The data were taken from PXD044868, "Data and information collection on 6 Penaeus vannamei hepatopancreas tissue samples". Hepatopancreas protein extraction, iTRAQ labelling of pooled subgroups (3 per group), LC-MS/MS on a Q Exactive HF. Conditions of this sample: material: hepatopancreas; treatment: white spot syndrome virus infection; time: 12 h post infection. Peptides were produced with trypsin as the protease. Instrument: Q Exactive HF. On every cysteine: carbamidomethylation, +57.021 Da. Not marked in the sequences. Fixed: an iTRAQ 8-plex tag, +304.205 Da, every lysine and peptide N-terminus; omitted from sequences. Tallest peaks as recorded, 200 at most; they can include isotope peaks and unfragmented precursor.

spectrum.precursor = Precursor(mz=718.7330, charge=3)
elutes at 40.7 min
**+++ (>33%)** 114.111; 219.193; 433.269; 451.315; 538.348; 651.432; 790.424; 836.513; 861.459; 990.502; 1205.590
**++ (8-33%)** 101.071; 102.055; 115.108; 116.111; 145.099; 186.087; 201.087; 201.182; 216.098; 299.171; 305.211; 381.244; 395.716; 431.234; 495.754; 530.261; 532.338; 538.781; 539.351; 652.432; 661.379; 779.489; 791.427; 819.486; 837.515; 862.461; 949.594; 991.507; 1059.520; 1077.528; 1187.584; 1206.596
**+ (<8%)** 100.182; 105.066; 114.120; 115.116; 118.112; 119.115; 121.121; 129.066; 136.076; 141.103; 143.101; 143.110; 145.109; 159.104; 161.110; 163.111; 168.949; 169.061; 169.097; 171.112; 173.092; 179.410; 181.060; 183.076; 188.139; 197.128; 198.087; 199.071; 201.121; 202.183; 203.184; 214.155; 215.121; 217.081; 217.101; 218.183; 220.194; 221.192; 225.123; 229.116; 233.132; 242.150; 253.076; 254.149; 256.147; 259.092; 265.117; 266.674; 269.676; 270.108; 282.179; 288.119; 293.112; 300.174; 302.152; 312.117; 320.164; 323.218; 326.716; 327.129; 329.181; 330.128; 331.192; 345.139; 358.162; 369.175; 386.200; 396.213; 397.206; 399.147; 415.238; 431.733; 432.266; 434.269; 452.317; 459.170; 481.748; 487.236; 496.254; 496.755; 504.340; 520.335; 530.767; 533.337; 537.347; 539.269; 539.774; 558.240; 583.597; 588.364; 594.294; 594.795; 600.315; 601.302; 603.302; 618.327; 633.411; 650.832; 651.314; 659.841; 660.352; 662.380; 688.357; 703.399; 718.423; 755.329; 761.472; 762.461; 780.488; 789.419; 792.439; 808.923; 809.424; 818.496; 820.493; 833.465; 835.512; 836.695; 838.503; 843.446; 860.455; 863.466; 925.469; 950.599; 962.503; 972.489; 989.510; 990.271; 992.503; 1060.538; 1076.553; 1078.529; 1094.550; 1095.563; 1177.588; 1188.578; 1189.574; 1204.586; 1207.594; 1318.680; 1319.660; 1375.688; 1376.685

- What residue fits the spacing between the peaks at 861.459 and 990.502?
  Subtraction gives 129.043, which matches the residue mass of glutamate (E) (129.043).

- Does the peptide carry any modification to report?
  None to report.

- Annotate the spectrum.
  451.315: y1 +K, 538.348: y2 +S, 269.676: y2++, 651.432: y3 +L, 779.489: y4 +Q, 836.513: y5 +G, 949.594: y6 +I, 433.269: b1 +Q, 532.338: b2 +V, 661.379: b3 +E, 790.424: b4 +E, 861.459: b5 +A, 990.502: b6 +E, 1077.528: b7 +S, 1205.590: b8 +Q, 1318.680: b9 +I, 1375.688: b10 +G, 520.335: y2-H2O, 761.472: y4-H2O, 762.461: y4-NH3, 381.244: y4-H2O++, 818.496: y5-H2O, 819.486: y5-NH3, 843.446: b5-H2O, 972.489: b6-H2O, 1059.520: b7-H2O, 1187.584: b8-H2O, 504.340: a2, 833.465: a5, 962.503: a6, 1177.588: a8, 171.112: internal IG, 173.092: internal EA-CO, 183.076: internal EA-H2O, 186.087: internal GQ, 198.087: internal SQ-H2O, 199.071: internal ES-H2O, 201.087: internal EA, 201.121: internal LS, 214.155: internal QI-CO, 216.098: internal SQ, 217.081: internal ES, 229.116: internal VE, 242.150: internal QI, 259.092: internal EE, 270.108: internal AES-H2O, 288.119: internal AES, 299.171: internal QIG, 312.117: internal EEA-H2O, 327.129: internal ESQ-H2O, 329.181: internal SQI, 330.128: internal EEA, 345.139: internal ESQ, 358.162: internal VEE, 386.200: internal SQIG, 459.170: internal EEAE, 101.071: immonium Q, 102.055: immonium E, 305.211: intact tag, 114.111: reporter, 114.120: reporter, 115.108: reporter, 115.116: reporter, 116.111: reporter, 118.112: reporter, 119.115: reporter, 121.121: reporter, 217.101: internal SQ isotope, 300.174: internal QIG isotope, 434.269: b1 isotope, 452.317: y1 isotope, 533.337: b2 isotope, 539.351: y2 isotope, 652.432: y3 isotope, 662.380: b3 isotope, 780.488: y4 isotope, 791.427: b4 isotope, 820.493: y5-NH3 isotope, 837.515: y5 isotope, 862.461: b5 isotope, 863.466: b5 2nd isotope, 950.599: y6 isotope, 991.507: b6 isotope, 992.503: b6 2nd isotope, 1078.529: b7 isotope, 1188.578: b8-H2O isotope, 1189.574: b8-H2O 2nd isotope, 1206.596: b8 isotope, 1207.594: b8 2nd isotope, 1376.685: b10 isotope

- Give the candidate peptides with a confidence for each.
  QVEEAESQIGQLSK (very high, 99%)

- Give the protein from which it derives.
  Putative myosin heavy chain, muscle-like (C7M84_008710, A0A3R7P1J2), residues 53 to 66.